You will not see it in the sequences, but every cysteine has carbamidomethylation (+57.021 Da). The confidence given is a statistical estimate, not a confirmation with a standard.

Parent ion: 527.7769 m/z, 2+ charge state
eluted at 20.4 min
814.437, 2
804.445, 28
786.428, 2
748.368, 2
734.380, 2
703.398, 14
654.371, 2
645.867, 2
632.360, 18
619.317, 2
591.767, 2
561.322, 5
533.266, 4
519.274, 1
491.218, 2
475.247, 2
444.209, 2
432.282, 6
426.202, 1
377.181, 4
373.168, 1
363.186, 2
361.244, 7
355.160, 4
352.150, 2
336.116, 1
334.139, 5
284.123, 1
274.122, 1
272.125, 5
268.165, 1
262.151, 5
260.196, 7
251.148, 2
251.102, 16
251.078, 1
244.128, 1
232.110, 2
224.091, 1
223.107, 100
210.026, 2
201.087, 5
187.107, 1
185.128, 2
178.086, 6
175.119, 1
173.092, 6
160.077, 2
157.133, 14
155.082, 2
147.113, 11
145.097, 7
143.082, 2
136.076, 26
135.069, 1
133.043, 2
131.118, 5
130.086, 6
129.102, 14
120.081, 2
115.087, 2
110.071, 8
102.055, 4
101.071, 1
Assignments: none
Putative IDs: no reliable match
Neutral mass: 1053.539 Da

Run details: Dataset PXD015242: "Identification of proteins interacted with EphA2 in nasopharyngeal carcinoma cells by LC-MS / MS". Origin (species): Homo sapiens. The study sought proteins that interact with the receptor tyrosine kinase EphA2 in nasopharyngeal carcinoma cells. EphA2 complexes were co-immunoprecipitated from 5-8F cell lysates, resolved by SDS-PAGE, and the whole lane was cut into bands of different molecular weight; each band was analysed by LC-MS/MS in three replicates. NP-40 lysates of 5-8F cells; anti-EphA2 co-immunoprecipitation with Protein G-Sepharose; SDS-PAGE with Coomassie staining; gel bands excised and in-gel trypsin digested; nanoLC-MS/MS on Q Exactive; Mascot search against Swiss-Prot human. Recorded for this sample: strain: 5-8F nasopharyngeal carcinoma cell line; material: cell lysate; health: nasopharyngeal carcinoma; extract: anti-EphA2 co-immunoprecipitate, SDS-PAGE in-gel tryptic digest. Protein digestion was performed with trypsin. Spectra were acquired by HCD fragmentation; the instrument was Q Exactive.